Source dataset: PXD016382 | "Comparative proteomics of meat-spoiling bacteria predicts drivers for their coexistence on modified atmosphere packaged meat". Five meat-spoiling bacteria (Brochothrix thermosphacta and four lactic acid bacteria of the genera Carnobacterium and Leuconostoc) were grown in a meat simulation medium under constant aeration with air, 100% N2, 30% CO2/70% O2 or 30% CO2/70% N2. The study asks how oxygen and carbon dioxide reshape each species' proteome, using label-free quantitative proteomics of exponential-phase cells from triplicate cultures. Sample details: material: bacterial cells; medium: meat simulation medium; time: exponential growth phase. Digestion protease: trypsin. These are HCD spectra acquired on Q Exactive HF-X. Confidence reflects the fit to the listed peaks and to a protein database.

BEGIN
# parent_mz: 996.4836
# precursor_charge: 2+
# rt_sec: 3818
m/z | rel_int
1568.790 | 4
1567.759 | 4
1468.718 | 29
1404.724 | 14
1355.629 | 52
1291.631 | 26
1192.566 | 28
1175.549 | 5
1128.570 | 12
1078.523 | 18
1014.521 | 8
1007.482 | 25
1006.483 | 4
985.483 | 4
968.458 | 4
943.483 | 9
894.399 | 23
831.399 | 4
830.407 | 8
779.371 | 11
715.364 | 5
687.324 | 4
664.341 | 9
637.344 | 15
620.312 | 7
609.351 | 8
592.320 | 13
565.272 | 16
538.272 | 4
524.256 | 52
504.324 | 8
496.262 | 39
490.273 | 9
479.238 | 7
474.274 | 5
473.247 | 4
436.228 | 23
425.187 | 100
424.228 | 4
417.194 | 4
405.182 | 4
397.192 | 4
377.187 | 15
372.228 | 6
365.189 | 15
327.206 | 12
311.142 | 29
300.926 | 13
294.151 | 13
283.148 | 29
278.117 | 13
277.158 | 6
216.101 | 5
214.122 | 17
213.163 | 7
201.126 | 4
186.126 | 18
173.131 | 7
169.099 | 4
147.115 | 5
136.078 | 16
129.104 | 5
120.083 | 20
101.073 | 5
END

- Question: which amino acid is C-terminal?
  Lysine, K.

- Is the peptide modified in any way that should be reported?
  Yes. Modification entry: oxidation on M16.

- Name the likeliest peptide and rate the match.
  FYNVIYNAIDDVEAAM(+15.99)K
Certainty: confident, 99%

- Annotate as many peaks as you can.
  120.083 (immonium F), 129.104 (y1-H2O), 136.078 (immonium Y), 147.115 (y1), 186.126 (internal NV-CO), 213.163 (internal VI), 214.122 (internal NV), 277.158 (internal IY), 278.117 (internal YN), 283.148 (a2), 294.151 (y2), 311.142 (b2), 327.206 (internal NVI), 365.189 (y3), 372.228 (y4-CH4SO), 377.187 (internal YNV), 397.192 (a3), 425.187 (b3), 436.228 (y4), 490.273 (internal YNVI), 496.262 (a4), 524.256 (b4), 565.272 (y5), 609.351 (a5), 620.312 (b5-NH3), 637.344 (b5), 664.341 (y6), 779.371 (y7), 894.399 (y8), 943.483 (y9-CH4SO), 968.458 (b8-NH3), 985.483 (b8), 1007.482 (y9), 1014.521 (y10-CH4SO), 1078.523 (y10), 1128.570 (y11-CH4SO), 1175.549 (y11-NH3), 1192.566 (y11), 1291.631 (y12-CH4SO), 1355.629 (y12), 1404.724 (y13-CH4SO), 1468.718 (y13)

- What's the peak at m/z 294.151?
  m/z 294.151 corresponds to y2, i.e. the last 2 residues (MK), charge 1+.

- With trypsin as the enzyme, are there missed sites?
  None were missed.

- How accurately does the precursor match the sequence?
  Referenced to the computed m/z of 996.4746, the error is +9.0 ppm.

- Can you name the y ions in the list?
  y1, y2, y3, y4, y5, y6, y7, y8, y9, y10, y11, y12 and y13.